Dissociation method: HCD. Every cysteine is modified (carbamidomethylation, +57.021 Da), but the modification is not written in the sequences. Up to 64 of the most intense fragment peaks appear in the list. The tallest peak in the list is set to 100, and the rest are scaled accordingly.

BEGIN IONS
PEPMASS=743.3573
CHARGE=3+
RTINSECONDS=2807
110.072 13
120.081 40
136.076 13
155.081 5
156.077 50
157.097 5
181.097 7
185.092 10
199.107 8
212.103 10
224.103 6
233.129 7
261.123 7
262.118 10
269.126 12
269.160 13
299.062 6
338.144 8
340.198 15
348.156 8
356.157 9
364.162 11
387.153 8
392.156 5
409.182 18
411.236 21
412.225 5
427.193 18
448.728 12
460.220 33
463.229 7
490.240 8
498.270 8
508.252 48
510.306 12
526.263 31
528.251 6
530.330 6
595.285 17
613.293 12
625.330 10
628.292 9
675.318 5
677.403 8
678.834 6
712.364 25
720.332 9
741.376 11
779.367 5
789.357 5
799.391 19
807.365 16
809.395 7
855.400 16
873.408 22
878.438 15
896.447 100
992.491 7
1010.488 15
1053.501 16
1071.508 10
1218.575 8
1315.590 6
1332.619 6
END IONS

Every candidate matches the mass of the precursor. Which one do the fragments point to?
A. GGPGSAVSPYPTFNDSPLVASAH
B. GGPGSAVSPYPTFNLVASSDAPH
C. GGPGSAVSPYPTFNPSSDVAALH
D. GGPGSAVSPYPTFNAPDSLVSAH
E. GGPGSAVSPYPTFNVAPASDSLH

It's C: GGPGSAVSPYPTFNPSSDVAALH. The matched b and y ions number 14 for A, 14 for B, 21 for C, 14 for D and 15 for E.

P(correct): 99%
What each peak is: 156.077 = y1 | 269.160 = y2 | 340.198 = y3 | 411.236 = y4 | 510.306 = y5 | 625.330 = y6 | 712.364 = y7 | 799.391 = y8 | 896.447 = y9 | 448.728 = y9²⁺ | 1010.488 = y10 | 212.103 = b3 | 269.126 = b4 | 356.157 = b5 | 427.193 = b6 | 526.263 = b7 | 613.293 = b8 | 873.408 = b10 | 1071.508 = b12 | 1218.575 = b13 | 1332.619 = b14 | 878.438 = y9-H2O | 992.491 = y10-H2O | 338.144 = b5-H2O | 409.182 = b6-H2O | 508.252 = b7-H2O | 595.285 = b8-H2O | 855.400 = b10-H2O | 1053.501 = b12-H2O | 1315.590 = b14-NH3 | 498.270 = a7 | 155.081 = internal-GP | 157.097 = internal-SP-CO | 181.097 = internal-PT-H2O | 185.092 = internal-SP | 199.107 = internal-PT | 233.129 = internal-PY-CO | 261.123 = internal-PY | 262.118 = internal-FN | 348.156 = internal-SPY | 387.153 = internal-PSSD | 460.220 = internal-PTFN | 720.332 = internal-PYPTFN | 110.072 = H immonium | 120.081 = F immonium | 136.076 = Y immonium